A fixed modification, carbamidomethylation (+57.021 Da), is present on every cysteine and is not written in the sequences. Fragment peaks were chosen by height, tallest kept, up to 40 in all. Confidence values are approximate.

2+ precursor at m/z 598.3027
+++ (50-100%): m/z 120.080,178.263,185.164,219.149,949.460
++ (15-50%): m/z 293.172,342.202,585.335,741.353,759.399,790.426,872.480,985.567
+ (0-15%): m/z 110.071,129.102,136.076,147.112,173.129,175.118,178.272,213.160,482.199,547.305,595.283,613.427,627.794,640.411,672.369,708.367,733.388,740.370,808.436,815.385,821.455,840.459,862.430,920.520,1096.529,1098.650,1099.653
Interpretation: VFSEWSAIEK [near certain]
Mods: none; Formula: C56H82N12O17; Monoisotopic mass: 1194.5921 Da; Precursor mass error: -1.0 ppm; Protein match: Sorting nexin-4 (SNX4, A0A096MZ19); Protein positions: 261-270; Observed mass: 1194.591 Da; Order not fixed by the main ion series: S6-E9
Peak identities: 120.080 = F immonium, 129.102 = y1-H2O, 147.112 = y1, 219.149 = a2, 547.305 = y5, 733.388 = y6, 862.430 = y7, 949.460 = y8, 1096.529 = y9

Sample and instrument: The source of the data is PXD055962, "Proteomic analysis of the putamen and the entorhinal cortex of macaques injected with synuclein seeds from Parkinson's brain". Sample details: organism: Papio (baboon). The digest was prepared with trypsin. Note that the data were acquired on Orbitrap Fusion Lumos with HCD fragmentation.